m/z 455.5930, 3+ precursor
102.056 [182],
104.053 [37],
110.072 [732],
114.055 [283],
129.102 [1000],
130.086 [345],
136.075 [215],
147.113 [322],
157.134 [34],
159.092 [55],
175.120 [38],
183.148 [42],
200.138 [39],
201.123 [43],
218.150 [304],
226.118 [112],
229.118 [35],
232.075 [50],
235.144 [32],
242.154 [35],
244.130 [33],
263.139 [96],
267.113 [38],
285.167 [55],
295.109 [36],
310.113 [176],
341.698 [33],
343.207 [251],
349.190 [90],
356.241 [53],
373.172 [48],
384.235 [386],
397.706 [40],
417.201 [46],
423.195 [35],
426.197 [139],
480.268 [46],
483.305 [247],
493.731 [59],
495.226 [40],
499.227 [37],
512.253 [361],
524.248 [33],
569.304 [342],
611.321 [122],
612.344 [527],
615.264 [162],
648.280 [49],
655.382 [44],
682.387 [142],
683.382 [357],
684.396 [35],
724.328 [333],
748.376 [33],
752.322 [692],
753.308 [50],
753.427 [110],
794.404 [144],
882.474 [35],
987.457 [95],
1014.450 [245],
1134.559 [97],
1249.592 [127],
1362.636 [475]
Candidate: RQVVEAIDGHIK
Chance of being right: 0.99
Intensity explained: 49%
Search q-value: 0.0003
Order not fixed by the main ion series: R1-Q2, D8-I11
Fragment matches: 102.056 immonium E, 110.072 immonium H, 129.102 y1-H2O, 130.086 y1-NH3, 147.113 y1, 242.154 b4(2+), 285.167 b2, 310.113 internal DGH, 341.698 y6(2+), 356.241 a3, 384.235 b3, 423.195 internal IDGH, 483.305 b4, 569.304 y5, 612.344 b5, 682.387 y6, 683.382 b6, 753.427 y7, 882.474 y8

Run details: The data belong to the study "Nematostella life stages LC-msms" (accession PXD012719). Biological source: Nematostella vectensis. Digestion of the proteins employed trypsin. What were the spectra measured on? Q Exactive. Processing: isotope clusters collapsed and converted to charge 1; other peaks left as measured.